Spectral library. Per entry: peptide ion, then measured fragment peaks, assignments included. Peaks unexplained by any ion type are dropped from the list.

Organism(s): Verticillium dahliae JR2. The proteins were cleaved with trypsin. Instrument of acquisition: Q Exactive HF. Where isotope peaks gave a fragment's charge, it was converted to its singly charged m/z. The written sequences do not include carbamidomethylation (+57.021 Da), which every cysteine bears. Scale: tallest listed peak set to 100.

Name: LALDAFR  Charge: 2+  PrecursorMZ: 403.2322
mz:86.097 ab:100 <imm L/I>
mz:112.086 ab:2 <imm R-NH3>
mz:120.081 ab:34 <imm F>
mz:157.134 ab:41 <a2>
mz:175.119 ab:13 <y1>
mz:185.129 ab:20 <b2>
mz:191.118 ab:2 <internal-AF-CO>
mz:219.113 ab:3 <internal-AF>
mz:229.119 ab:3 <internal-LD>
mz:300.155 ab:2 <internal-ALD>
mz:322.187 ab:2 <y2>
mz:393.225 ab:20 <y3>
mz:508.253 ab:13 <y4>
mz:621.337 ab:18 <y5>
mz:692.370 ab:9 <y6>
Match probability: 99%

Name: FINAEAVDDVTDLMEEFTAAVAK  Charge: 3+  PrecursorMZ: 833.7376
mz:186.088 ab:10 <internal-NA>
mz:200.140 ab:8 <y2-H2O>
mz:201.124 ab:11 <y2-NH3>
mz:217.082 ab:10 <internal-TD>
mz:218.149 ab:62 <y2>
mz:229.118 ab:8 <internal-DL>
mz:231.114 ab:10 <internal-FT-H2O>
mz:233.164 ab:68 <a2>
mz:241.081 ab:10 <internal-EE-H2O>
mz:244.129 ab:8 <internal-TAA>
mz:249.124 ab:9 <internal-FT>
mz:259.092 ab:12 <internal-EE>
mz:261.089 ab:12 <internal-ME>
mz:261.160 ab:24 <b2>
mz:317.218 ab:34 <y3>
mz:330.129 ab:7 <internal-VDD>
mz:375.204 ab:23 <b3>
mz:386.167 ab:8 <internal-NAEA>
mz:388.256 ab:23 <y4>
mz:401.167 ab:9 <internal-AVDD>
mz:446.240 ab:10 <b4>
mz:459.292 ab:33 <y5>
mz:560.339 ab:29 <y6>
mz:575.283 ab:11 <b5>
mz:629.292 ab:7 <b6-NH3>
mz:646.317 ab:29 <b6>
mz:707.411 ab:43 <y7>
mz:728.357 ab:26 <b7-NH3>
mz:745.386 ab:10 <b7>
mz:836.446 ab:36 <y8>
mz:965.495 ab:100 <y9>
mz:975.445 ab:26 <b9>
mz:1096.534 ab:43 <y10>
mz:1290.589 ab:8 <b12>
Match probability: 99%

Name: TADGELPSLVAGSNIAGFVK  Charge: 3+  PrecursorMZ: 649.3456
mz:143.118 ab:5 <internal-VA-CO>
mz:145.062 ab:3 <internal-GS>
mz:145.097 ab:49 <a2>
mz:147.113 ab:18 <y1>
mz:157.097 ab:5 <internal-PS-CO>
mz:167.082 ab:13 <internal-PS-H2O>
mz:171.113 ab:5 <internal-VA>
mz:173.056 ab:3 <internal-DG>
mz:173.092 ab:36 <b2>
mz:185.092 ab:13 <internal-PS>
mz:185.165 ab:26 <internal-LV-CO>
mz:187.073 ab:4 <internal-AD>
mz:197.128 ab:3 <y3++>
mz:200.139 ab:16 <internal-NI-CO>
mz:202.082 ab:5 <internal-SN>
mz:213.160 ab:16 <internal-LV>
mz:228.135 ab:6 <internal-NI>
mz:246.181 ab:13 <y2>
mz:276.134 ab:6 <internal-AGF>
mz:280.166 ab:19 <internal-LPS-H2O>
mz:288.118 ab:11 <b3>
mz:298.176 ab:19 <internal-LPS>
mz:300.155 ab:9 <internal-GEL>
mz:302.098 ab:21 <internal-DGE>
mz:372.187 ab:4 <internal-GSNI>
mz:375.203 ab:3 <internal-AGFV>
mz:393.249 ab:9 <y3>
mz:397.243 ab:10 <internal-PSLV>
mz:415.180 ab:6 <internal-DGEL>
mz:450.273 ab:50 <y4>
mz:456.172 ab:12 <b5-H2O>
mz:474.184 ab:13 <b5>
mz:521.308 ab:63 <y5>
mz:559.270 ab:4 <a6>
mz:569.256 ab:27 <b6-H2O>
mz:587.265 ab:38 <b6>
mz:634.390 ab:15 <y6>
mz:748.438 ab:12 <y7>
mz:753.341 ab:27 <b8-H2O>
mz:771.350 ab:20 <b8>
mz:835.465 ab:18 <y8>
mz:866.429 ab:23 <b9-H2O>
mz:884.436 ab:26 <b9>
mz:892.486 ab:100 <y9>
mz:963.524 ab:96 <y10>
mz:1062.588 ab:20 <y11>
Match probability: 99%